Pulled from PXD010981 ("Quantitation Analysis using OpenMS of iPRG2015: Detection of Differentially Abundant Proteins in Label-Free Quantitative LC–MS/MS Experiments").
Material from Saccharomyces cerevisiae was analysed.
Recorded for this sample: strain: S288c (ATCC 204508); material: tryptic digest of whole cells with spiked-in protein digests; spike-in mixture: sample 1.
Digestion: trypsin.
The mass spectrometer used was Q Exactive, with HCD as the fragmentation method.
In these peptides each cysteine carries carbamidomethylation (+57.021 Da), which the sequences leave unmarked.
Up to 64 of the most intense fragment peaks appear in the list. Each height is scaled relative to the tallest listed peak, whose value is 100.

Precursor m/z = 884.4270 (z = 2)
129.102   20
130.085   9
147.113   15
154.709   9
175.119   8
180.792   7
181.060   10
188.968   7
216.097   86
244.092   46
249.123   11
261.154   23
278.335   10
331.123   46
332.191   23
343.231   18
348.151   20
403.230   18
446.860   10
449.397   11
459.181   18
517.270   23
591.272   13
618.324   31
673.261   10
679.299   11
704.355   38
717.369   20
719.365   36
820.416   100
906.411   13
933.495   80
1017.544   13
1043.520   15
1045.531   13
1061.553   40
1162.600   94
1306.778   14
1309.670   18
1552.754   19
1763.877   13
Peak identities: 129.10 [y1-H2O], 130.09 [y1-NH3], 147.11 [y1], 216.10 [b2], 244.09 [internal QD], 249.12 [internal FT], 261.15 [y2], 331.12 [b3], 332.19 [y3], 403.23 [y4], 459.18 [b4], 517.27 [y5], 618.32 [y6], 719.37 [y7], 820.42 [y8], 933.50 [y9], 1061.55 [y10], 1162.60 [y11], 1309.67 [y12], 1552.75 [y14]
Ranking: {"SQDQFTQLTTTNAANK": 0.99}
Bond coverage: 14 of 15
From protein: Monothiol glutaredoxin-4 (GRX4, P32642)
Protein's organism: Saccharomyces cerevisiae
Residues the ladder does not order: S1-Q2